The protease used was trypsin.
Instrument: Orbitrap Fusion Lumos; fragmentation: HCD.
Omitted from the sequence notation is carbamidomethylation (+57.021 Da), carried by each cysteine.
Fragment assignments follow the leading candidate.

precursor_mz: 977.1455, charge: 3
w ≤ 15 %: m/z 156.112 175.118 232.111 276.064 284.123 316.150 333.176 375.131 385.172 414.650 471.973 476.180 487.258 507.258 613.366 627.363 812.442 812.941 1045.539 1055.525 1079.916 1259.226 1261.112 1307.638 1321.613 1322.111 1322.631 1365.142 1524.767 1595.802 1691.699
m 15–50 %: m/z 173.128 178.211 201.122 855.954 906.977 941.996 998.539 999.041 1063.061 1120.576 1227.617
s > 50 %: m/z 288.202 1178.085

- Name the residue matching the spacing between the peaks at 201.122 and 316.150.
  gap=115.028; residue=aspartate (D); residue mass=115.027

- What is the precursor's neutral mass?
  In daltons, 2928.415, from (m/z − 1.00728) × 3.

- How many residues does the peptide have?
  25 residues in total.

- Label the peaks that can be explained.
  173.13,a2
175.12,y1
201.12,b2
276.06,DC internal
288.20,y2
316.15,b3
375.13,DCV internal
476.18,b4
613.37,y5
812.44,y13^2+
812.94,y13^2+ M+1
855.95,y14^2+
942.00,y16^2+
998.54,y17^2+
999.04,y17^2+ M+1
1063.06,y18^2+
1120.58,y19^2+
1178.09,y20^2+
1227.62,y21^2+
1307.64,y22^2+
1321.61,b23^2+
1322.11,b23^2+ M+1
1365.14,y23^2+

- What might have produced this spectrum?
  SLDCVDDELATSGHFVWVREPLDLR
Estimated probability: 0.99

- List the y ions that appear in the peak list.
  y1, y2, y5, y13, y14, y16, y17, y18, y19, y20, y21, y22 and y23.

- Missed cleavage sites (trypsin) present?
  1 in total, after R19.

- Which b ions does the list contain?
  b2, b3, b4 and b23.